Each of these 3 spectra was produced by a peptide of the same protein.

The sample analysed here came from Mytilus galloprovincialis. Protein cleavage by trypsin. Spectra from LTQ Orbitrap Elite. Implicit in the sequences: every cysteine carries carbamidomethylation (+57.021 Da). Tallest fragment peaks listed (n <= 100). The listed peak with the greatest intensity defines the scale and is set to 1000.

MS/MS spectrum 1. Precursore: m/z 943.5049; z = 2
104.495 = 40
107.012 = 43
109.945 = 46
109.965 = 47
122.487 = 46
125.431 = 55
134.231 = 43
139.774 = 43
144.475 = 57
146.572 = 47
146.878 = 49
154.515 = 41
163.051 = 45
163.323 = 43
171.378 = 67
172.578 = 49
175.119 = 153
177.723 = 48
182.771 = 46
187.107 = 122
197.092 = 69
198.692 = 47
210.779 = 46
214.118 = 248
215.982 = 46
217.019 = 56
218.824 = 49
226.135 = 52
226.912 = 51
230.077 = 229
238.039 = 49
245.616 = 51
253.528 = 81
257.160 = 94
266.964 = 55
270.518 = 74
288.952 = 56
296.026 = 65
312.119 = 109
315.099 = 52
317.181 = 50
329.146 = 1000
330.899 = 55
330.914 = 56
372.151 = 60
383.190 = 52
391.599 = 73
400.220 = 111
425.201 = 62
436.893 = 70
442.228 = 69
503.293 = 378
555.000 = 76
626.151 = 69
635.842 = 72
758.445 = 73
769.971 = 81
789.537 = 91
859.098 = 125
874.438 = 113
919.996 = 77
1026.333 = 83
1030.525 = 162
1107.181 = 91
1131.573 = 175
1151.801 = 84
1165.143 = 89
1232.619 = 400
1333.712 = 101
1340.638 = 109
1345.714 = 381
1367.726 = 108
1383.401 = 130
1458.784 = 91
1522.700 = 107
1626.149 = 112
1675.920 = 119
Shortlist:
1. VNDVILTTGVQQDTGLGR: 99%
Ion assignments:
y1 175.119
b2-NH3 197.092
b2 214.118
int. ND 230.077
b3-NH3 312.119
b3 329.146
int. QQD 372.151
int. NDVI 442.228
y5 503.293
y8 874.438
y10 1030.525
y11 1131.573
y12 1232.619
y13 1345.714
y14 1458.784

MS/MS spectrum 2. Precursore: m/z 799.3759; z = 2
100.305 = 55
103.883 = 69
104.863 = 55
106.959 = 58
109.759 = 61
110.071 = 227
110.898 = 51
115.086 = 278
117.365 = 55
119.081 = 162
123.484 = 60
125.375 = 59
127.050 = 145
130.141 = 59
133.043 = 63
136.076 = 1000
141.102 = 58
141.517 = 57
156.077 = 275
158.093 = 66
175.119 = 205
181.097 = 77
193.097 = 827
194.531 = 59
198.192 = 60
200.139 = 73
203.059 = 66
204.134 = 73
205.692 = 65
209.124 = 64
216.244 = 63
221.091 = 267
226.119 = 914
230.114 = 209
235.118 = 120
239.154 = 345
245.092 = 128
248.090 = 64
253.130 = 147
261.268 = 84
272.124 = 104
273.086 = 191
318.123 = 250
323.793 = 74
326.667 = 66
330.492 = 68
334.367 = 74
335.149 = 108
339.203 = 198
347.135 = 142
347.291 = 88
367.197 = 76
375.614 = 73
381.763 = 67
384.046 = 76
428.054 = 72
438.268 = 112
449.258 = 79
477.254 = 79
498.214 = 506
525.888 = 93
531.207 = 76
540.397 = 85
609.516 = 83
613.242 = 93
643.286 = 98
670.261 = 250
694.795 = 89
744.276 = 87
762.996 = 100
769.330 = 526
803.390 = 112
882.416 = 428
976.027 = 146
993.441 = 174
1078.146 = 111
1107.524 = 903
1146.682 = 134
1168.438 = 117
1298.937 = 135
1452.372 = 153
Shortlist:
1. GYVGNPQIVGDYCR: 99%
Ion assignments:
immonium C(cam) 133.043
immonium Y 136.076
y1-NH3 158.093
y1 175.119
a2 193.097
b2 221.091
int. PQ 226.119
int. VGD 272.124
y2-NH3 318.123
y2 335.149
int. PQI 339.203
int. PQIV 438.268
y3 498.214
y4 613.242
y5 670.261
y6 769.330
y7 882.416
y8-NH3 993.441
y9 1107.524

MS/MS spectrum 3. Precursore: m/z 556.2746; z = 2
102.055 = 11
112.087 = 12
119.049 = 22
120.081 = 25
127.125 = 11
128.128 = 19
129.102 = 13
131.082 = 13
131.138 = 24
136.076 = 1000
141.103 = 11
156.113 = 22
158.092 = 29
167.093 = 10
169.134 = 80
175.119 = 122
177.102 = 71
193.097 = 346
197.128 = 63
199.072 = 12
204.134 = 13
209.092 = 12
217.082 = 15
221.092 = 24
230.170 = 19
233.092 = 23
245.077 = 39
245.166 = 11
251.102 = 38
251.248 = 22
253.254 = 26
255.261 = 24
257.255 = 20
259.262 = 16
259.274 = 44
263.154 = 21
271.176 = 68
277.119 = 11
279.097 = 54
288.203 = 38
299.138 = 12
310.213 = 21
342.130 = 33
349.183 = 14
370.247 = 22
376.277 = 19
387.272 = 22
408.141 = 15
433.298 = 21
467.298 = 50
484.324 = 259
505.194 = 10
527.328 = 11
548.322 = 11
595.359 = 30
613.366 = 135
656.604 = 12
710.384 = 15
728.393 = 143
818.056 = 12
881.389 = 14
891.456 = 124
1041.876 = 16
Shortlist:
1. GYYDEPVLR: 99%
Ion assignments:
immonium E 102.055
immonium R-NH3 112.087
immonium Y 136.076
y1-NH3 158.092
int. PV-CO 169.134
y1 175.119
a2 193.097
int. PV 197.128
int. DE-CO 217.082
b2 221.092
int. DE 245.077
int. YD-CO 251.102
y2-NH3 271.176
int. YD 279.097
y2 288.203
int. PVL 310.213
int. DEP 342.130
y3-NH3 370.247
y3 387.272
int. YDE 408.141
y4-NH3 467.298
y4 484.324
int. YDEP 505.194
y5-H2O 595.359
y5 613.366
y6-H2O 710.384
y6 728.393
y7 891.456

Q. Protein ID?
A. Heparan sulfate proteoglycan 2 (Perlecan) (MGAL_10B082162, A0A8B6H9R0).